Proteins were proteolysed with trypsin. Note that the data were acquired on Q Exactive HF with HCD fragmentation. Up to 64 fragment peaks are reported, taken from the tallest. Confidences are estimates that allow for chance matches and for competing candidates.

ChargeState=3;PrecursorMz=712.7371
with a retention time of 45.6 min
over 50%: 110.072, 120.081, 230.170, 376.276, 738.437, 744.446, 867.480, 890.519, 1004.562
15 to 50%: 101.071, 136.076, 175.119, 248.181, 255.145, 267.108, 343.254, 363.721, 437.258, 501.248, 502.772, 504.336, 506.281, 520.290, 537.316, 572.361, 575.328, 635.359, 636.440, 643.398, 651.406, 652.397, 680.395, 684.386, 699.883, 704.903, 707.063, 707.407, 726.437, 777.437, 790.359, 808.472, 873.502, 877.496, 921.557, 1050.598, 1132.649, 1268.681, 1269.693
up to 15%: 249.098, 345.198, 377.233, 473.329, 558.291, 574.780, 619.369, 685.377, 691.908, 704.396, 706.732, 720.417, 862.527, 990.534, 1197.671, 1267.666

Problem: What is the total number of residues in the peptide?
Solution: Length: 15 residues.

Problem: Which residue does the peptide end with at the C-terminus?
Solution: That is lysine (K).

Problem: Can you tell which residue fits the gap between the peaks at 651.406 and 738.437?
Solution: Measured gap 87.031 versus residue mass 87.032: a match to serine (S).

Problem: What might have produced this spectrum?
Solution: (tmt)-ISAAATFIQHESFQK(tmt)
ID confidence: 0.99

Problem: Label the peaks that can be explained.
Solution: 101.07 imm Q, 110.07 imm H, 120.08 imm F, 230.17 whole tag, 249.10 internal HE-H2O, 267.11 internal HE, 343.25 b1, 376.28 y1, 473.33 a3, 502.77 y6^2+, 504.34 y2, 558.29 y7-NH3^2+, 572.36 b4, 635.36 b10^2+, 643.40 b5, 651.41 y3, 699.88 b11^2+, 706.73 precursor-H2O^3+, 707.06 precursor-NH3^3+, 720.42 y4-H2O, 726.44 b6-H2O, 738.44 y4, 744.45 b6, 867.48 y5, 873.50 b7-H2O, 1132.65 b9

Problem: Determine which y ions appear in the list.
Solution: y1, y2, y3, y4, y5 and y6.